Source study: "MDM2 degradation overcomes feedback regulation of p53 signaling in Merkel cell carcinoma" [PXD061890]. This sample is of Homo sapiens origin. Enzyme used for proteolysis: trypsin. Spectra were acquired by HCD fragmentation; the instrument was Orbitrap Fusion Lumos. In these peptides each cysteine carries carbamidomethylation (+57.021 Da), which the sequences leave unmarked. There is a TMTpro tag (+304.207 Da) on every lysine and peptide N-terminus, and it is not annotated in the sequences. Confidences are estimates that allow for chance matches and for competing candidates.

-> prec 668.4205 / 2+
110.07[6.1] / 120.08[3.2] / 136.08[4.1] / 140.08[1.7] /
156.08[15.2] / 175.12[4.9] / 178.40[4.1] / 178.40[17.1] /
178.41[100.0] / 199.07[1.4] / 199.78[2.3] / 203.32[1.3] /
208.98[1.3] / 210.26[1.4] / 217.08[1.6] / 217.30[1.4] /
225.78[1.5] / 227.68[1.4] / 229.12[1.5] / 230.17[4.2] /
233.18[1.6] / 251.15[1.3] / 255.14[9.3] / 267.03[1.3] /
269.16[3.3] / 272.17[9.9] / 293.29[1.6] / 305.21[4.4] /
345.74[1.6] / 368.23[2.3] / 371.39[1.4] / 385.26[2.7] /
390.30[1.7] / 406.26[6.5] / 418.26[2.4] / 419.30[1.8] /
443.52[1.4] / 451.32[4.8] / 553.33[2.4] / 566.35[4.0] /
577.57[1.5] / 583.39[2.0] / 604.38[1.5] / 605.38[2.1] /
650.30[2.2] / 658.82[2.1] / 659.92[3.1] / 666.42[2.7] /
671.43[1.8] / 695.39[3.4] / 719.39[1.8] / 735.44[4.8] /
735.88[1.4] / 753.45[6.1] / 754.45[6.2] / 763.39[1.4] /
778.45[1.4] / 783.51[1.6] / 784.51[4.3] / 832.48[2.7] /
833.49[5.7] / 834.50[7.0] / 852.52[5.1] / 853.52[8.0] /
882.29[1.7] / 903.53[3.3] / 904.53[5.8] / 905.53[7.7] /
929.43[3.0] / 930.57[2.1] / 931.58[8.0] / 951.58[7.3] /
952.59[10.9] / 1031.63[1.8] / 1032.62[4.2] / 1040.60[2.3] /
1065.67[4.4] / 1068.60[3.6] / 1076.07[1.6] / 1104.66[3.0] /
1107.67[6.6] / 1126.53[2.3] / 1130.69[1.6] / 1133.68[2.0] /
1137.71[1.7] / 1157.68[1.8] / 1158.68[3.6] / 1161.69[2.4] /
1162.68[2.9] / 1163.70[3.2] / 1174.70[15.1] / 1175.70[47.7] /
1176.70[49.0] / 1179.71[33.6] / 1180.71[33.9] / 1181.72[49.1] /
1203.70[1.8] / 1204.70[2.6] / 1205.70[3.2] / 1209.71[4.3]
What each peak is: 175.12 = y1, 272.17 = y2, 385.26 = y3, 583.39 = y5, 783.51 = y7, 930.57 = y8, 406.26 = b1, 553.33 = b2, 666.42 = b3, 753.45 = b4, 852.52 = b5, 951.58 = b6, 255.14 = y2-NH3, 368.23 = y3-NH3, 735.44 = b4-H2O, 834.50 = b5-H2O, 120.08 = immonium F, 305.21 = tag ion
Candidate sequences:
1. TFLSVVLPR	90%
Formula: C57[13C]7H107N13[15N]2O15 | Share of listed intensity explained: 13% | Backbone bonds with an ion: 8 of 8 | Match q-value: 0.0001 | Taxon: Homo sapiens | Measured neutral mass: 1334.826 Da